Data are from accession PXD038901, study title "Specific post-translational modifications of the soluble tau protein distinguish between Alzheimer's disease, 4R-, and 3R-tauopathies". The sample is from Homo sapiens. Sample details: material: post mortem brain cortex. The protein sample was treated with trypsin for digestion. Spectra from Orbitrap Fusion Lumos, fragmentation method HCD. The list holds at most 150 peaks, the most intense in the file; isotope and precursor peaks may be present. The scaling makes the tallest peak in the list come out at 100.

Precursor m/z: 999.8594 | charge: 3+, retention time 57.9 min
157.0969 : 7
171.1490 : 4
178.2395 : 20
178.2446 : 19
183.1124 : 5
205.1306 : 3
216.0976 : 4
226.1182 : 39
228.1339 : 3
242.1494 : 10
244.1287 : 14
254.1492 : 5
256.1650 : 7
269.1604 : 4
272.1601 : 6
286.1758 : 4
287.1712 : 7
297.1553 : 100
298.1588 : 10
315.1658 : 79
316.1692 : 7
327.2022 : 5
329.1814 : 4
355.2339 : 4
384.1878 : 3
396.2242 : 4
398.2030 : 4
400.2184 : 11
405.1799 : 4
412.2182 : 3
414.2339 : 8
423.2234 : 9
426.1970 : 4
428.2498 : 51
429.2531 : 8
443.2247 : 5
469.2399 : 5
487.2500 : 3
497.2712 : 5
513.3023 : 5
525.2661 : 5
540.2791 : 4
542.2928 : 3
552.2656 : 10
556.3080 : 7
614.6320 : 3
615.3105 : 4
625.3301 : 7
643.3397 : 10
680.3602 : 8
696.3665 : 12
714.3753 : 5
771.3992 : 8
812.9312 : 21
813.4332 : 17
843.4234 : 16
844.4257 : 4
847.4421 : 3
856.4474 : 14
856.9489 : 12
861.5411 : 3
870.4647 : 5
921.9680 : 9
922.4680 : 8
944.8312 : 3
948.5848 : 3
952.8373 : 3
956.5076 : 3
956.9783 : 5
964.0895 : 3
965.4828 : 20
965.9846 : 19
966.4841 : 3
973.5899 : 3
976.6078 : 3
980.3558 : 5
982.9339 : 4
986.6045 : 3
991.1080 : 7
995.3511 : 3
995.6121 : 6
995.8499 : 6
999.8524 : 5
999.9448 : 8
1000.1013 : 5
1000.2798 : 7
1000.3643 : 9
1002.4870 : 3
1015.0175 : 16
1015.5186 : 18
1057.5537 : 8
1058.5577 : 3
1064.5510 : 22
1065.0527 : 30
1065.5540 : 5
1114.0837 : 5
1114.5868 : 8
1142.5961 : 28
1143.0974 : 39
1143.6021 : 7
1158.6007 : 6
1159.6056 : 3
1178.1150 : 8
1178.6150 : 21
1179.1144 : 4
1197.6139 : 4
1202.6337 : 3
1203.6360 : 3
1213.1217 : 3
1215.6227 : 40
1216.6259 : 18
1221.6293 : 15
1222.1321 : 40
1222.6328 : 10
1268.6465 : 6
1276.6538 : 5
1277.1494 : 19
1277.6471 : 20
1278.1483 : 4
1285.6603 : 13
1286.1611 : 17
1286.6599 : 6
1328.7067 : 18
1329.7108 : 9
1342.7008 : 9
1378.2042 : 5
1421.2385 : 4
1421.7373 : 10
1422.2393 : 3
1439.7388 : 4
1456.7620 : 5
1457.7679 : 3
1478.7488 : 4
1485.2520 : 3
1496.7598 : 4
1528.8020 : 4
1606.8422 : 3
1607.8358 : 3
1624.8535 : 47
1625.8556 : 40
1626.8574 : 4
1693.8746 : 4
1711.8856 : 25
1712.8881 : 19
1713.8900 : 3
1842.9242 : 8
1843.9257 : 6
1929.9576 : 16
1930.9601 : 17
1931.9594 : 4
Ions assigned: b1 = 157.0969; internal-QS = 216.0976; b2-18 = 226.1182; internal-AGV = 228.1339; internal-LQ = 242.1494; b2 = 244.1287; internal-SAL-18 = 254.1492; internal-GVV = 256.1650; internal-SAL = 272.1601; internal-VVS = 286.1758; a3 = 287.1712; b3-18 = 297.1553; b3-18 isotope = 298.1588; b3 = 315.1658; b3 isotope = 316.1692; internal-AGVV = 327.2022; internal-LQS = 329.1814; internal-GVVV = 355.2339; internal-SPAQ = 384.1878; internal-SALQ = 400.2184; internal-VSMS = 405.1799; y3 = 423.2234; b4 = 428.2498; b4 isotope = 429.2531; y4 = 552.2656; b5 = 556.3080; b6-18 = 625.3301; b6 = 643.3397; y5 = 680.3602; b7-18 = 696.3665; b7 = 714.3753; b8 = 771.3992; y14^2+ = 812.9312; y14^2+ isotope = 813.4332; y6 = 843.4234; y6 isotope = 844.4257; y15-18^2+ = 847.4421; y15^2+ = 856.4474; y15^2+ isotope = 856.9489; b9 = 870.4647; y16^2+ = 921.9680; y16^2+ isotope = 922.4680; y7 = 956.5076; y17-17^2+ = 956.9783; y17^2+ = 965.4828; y17^2+ isotope = 965.9846; y17^2+ 2nd isotope = 966.4841; precursor^3+ = 999.8524; y18^2+ = 1015.0175; y18^2+ isotope = 1015.5186; y8 = 1057.5537; y8 isotope = 1058.5577; y19^2+ = 1064.5510; y19^2+ isotope = 1065.0527; y19^2+ 2nd isotope = 1065.5540; y20^2+ = 1114.0837; y20^2+ isotope = 1114.5868; y21^2+ = 1142.5961; y21^2+ isotope = 1143.0974; y21^2+ 2nd isotope = 1143.6021; y9 = 1158.6007; y9 isotope = 1159.6056; y22^2+ = 1178.1150; y22^2+ isotope = 1178.6150; y22^2+ 2nd isotope = 1179.1144; y10-18 = 1197.6139; y23-17^2+ = 1213.1217; y10 = 1215.6227; y10 isotope = 1216.6259; y23^2+ = 1221.6293; y23^2+ isotope = 1222.1321; y23^2+ 2nd isotope = 1222.6328; y24-18^2+ = 1276.6538; y24-17^2+ = 1277.1494; y24-17^2+ isotope = 1277.6471; y24-17^2+ 2nd isotope = 1278.1483; y24^2+ = 1285.6603; y24^2+ isotope = 1286.1611; y24^2+ 2nd isotope = 1286.6599; y11 = 1328.7067; y11 isotope = 1329.7108; y27^2+ = 1421.2385; y27^2+ isotope = 1421.7373; y27^2+ 2nd isotope = 1422.2393; y12-17 = 1439.7388; y12 = 1456.7620; y12 isotope = 1457.7679; y14-18 = 1606.8422; y14-18 isotope = 1607.8358; y14 = 1624.8535; y14 isotope = 1625.8556; y14 2nd isotope = 1626.8574; y15-18 = 1693.8746; y15 = 1711.8856; y15 isotope = 1712.8881; y15 2nd isotope = 1713.8900; y16 = 1842.9242; y16 isotope = 1843.9257; y17 = 1929.9576; y17 isotope = 1930.9601; y17 2nd isotope = 1931.9594
Call: [Carbamyl]-ISALQSAGVVVSMSPAQLGTTIYKEFEK
Reliability: strong, 90%
Chemical formula: C133H217N33O43S | Explained intensity: 84% | Bond coverage: 24 of 27 | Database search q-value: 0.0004 | Protein match: Succinate--CoA ligase [ADP/GDP-forming] subunit alpha, mitochondrial (SUCLG1, P53597) | Order not fixed by the main ion series: P15-A16, F26-K28